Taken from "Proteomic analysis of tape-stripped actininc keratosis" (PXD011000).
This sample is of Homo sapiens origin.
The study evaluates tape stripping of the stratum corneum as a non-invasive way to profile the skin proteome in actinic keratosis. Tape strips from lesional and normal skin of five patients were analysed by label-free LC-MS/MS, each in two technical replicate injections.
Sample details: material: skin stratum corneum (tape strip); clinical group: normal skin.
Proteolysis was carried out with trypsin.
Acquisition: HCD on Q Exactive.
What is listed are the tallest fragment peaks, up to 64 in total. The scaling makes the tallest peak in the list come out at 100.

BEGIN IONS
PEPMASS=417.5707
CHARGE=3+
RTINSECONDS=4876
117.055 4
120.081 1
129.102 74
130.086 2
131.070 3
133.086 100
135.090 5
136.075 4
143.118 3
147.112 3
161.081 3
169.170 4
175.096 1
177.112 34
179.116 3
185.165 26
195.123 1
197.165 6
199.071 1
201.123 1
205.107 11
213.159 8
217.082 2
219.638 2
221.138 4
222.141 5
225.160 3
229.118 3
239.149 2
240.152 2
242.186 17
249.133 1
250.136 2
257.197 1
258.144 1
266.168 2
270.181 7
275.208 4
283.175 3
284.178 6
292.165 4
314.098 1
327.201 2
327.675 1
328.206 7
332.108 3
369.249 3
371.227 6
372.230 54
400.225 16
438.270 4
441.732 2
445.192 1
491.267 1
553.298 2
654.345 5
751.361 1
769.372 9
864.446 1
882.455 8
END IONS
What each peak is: a1 = 129.102, y1-NH3 = 130.086, Y immonium = 136.075, y1 = 147.112, y3++ = 219.638, a2 = 242.186, y2-H2O = 257.197, b2 = 270.181, y2 = 275.208, DTD-H2O internal = 314.098, y5++ = 327.675, DTD internal = 332.108, b3 = 369.249, y3 = 438.270, y7++ = 441.732, LDTD internal = 445.192, y8++ = 491.267, y4 = 553.298, y5 = 654.345, y6-H2O = 751.361, y6 = 769.372, y7-H2O = 864.446, y7 = 882.455
Match: (+57.02)-VLVLDTDYKK [70%]; another sequence or form [30%]
Precursor neutral mass: 1249.690 Da